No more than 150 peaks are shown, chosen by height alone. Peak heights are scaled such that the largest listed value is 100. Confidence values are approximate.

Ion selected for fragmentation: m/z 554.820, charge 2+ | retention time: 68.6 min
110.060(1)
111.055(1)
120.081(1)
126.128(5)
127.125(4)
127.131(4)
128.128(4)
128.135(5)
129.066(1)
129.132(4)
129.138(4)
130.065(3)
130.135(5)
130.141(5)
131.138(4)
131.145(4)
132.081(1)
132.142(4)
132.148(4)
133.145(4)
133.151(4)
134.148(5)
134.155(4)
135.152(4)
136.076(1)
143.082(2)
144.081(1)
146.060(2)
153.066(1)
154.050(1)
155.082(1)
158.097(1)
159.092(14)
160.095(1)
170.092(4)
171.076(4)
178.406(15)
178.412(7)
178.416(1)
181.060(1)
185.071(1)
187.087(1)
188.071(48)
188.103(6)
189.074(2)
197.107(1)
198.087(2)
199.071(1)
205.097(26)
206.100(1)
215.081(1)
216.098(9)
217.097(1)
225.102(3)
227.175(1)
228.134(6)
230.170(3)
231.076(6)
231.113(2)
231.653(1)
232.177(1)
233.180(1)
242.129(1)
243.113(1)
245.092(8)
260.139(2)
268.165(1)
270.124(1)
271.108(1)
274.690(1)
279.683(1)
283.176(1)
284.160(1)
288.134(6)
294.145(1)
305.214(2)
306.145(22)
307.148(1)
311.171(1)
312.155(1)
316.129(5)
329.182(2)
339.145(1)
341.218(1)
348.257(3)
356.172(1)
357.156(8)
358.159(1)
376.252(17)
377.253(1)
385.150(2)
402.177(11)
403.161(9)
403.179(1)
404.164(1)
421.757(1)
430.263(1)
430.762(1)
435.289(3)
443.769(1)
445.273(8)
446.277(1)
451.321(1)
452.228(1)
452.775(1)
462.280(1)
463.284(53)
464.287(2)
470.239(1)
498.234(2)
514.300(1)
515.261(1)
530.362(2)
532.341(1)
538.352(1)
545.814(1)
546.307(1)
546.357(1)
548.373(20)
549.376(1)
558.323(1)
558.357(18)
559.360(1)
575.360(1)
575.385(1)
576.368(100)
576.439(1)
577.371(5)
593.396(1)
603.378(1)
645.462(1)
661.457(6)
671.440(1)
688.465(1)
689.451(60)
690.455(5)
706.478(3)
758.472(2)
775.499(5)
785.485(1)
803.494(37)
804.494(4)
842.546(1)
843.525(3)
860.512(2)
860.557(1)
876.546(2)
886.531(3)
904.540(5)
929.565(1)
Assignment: [TMTpro]-ASILNTW (confidence 99%)
Elemental formula: C45[13C]7H82N10[15N]2O14
Monoisotopic mass: 1107.6249 Da
Share of listed intensity explained: 75%
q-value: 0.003
Source protein: Bifunctional phosphoribosylaminoimidazole carboxylase/phosphoribosylaminoimidazole succinocarboxamide synthetase (PAICS, P22234)
Location: 404-410
Species: Homo sapiens
Measured neutral mass: 1107.625 Da
Cleavage: one end was not made by the enzyme
Order not shown by the fragments: none
Assigned peaks: 576.368 -> b3; 689.451 -> b4; 463.284 -> b2; 803.494 -> b5; 205.097 -> y1; 306.145 -> y2; 548.373 -> a3; 558.357 -> b3-H2O; 376.252 -> b1; 159.092 -> imm W; 402.177 -> y3-H2O; 403.161 -> y3-NH3; 216.098 -> internal-NT; 445.273 -> b2-H2O; 288.134 -> y2-H2O; 661.457 -> a4; 228.134 -> internal-LN; 188.103 -> internal-NT-CO; 577.371 -> b3 iso1; 690.455 -> b4 iso1; 130.135 -> reporter; 775.499 -> a5; 134.148 -> reporter; 128.135 -> reporter; 130.141 -> reporter; 126.128 -> reporter; 904.540 -> b6; 133.145 -> reporter; 131.138 -> reporter; 129.132 -> reporter; 127.125 -> reporter; 131.145 -> reporter; 133.151 -> reporter; 128.128 -> reporter; 127.131 -> reporter; 132.148 -> reporter; 129.138 -> reporter; 132.142 -> reporter; 134.155 -> reporter; 135.152 -> reporter; 804.494 -> b5 iso1; 886.531 -> b6-H2O; 348.257 -> a1; 435.289 -> a2; 876.546 -> a6; 305.214 -> cleaved tag; 198.087 -> internal-NT-H2O; 464.287 -> b2 iso1; 329.182 -> internal-LNT; 559.360 -> b3-H2O iso1; 545.814 -> prec-H2O(2+); 549.376 -> a3 iso1; 671.440 -> b4-H2O; 206.100 -> y1 iso1; 307.148 -> y2 iso1; 187.087 -> y1-H2O; 311.171 -> internal-LNT-H2O; 404.164 -> y3-NH3 iso1; 515.261 -> y4-H2O; 785.485 -> b5-H2O; 377.253 -> b1 iso1; 403.179 -> y3-H2O iso1; 227.175 -> internal-IL; 446.277 -> b2-H2O iso1; 160.095 -> imm W iso1; 341.218 -> internal-ILN; 546.307 -> prec-NH3(2+)

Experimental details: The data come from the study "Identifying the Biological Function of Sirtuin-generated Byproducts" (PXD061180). This sample is of Homo sapiens origin. Sample details: strain: HCT116; material: cell lysate; extract: soluble fraction after 48-58 °C heat gradient; multiplexed treatments: water control, O-acetyl-ADP-ribose, ADP-ribose, nicotinamide, NAD, AMP (1 mM each). Digestion: trypsin. Setup: Orbitrap Fusion Lumos, HCD.